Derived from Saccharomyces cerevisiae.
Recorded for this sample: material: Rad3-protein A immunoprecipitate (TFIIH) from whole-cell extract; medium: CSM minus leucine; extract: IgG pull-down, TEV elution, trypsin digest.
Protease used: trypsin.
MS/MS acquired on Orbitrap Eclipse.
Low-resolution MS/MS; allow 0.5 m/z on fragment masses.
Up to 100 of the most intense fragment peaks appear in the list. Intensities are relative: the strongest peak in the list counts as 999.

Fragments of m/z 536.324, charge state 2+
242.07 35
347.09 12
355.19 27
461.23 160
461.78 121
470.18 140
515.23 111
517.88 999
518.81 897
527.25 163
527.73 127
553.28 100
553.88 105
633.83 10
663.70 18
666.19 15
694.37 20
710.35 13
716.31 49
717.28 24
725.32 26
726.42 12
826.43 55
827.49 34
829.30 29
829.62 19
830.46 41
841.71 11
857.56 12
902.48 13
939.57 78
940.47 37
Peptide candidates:
1) IQLEKITNL (prob. 70%)
Matched peaks: [(347.09, "y3"), (830.46, "y7"), (242.07, "b2"), (355.19, "b3"), (725.32, "b6"), (826.43, "b7"), (461.78, "b8-H2O²⁺"), (527.25, "precursor-H2O²⁺"), (726.42, "b6 isotope"), (827.49, "b7 isotope")]